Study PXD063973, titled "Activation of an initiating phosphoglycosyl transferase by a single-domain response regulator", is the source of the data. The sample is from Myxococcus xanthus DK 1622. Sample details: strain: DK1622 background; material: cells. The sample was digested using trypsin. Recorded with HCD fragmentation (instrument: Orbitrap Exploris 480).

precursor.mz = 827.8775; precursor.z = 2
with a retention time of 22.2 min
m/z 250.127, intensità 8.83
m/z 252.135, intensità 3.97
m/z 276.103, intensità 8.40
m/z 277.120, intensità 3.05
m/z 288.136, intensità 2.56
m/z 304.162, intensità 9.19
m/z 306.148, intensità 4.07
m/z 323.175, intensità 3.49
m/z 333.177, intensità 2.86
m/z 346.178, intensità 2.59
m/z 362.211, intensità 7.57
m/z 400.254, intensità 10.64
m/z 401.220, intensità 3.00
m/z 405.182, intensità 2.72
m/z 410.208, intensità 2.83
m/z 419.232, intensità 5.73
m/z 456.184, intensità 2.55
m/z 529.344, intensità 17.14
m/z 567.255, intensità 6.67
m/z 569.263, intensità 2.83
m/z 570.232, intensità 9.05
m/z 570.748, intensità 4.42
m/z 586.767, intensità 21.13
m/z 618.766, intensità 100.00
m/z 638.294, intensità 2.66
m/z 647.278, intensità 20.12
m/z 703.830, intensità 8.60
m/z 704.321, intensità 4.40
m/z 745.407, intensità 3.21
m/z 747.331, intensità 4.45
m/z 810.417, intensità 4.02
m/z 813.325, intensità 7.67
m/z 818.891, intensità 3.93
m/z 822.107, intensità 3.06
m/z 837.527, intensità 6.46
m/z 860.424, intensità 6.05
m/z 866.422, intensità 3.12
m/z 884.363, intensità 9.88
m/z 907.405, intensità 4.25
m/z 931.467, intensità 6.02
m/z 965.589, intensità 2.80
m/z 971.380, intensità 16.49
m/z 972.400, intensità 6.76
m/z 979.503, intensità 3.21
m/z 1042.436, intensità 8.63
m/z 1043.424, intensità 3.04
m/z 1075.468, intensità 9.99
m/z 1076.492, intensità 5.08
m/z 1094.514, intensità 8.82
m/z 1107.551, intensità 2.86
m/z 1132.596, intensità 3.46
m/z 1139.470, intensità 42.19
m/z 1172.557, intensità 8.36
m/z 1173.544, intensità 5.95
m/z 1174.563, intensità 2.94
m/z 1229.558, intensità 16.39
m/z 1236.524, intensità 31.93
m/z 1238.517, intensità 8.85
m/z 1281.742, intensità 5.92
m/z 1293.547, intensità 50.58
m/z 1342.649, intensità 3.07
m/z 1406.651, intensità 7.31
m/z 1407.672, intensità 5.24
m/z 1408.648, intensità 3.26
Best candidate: TFIGPPASAMDSM[Oxidation]GEK
Confidence: moderate, 75%
Close rivals: TFIGPPASAM[Oxidation]DSMGEK (very low, 20%)
The peaks do not settle the modification site.
Taxon: Myxococcus xanthus; Observed mass: 1653.740 Da
Peak labels (top candidate):
ion	m/z
y3	333.177
y5	567.255
y7	813.325
y8	884.363
y9	971.380
y10	1042.436
y11	1139.470
y11^2+	570.232
y12	1236.524
y12^2+	618.766
y13	1293.547
y13^2+	647.278
y14	1406.651
y14^2+	703.830
b3	362.211
b4	419.232
y12-64^2+	586.767
y13-64	1229.558
b4-18	401.220
internal-GPP	252.135
internal-GPPA	323.175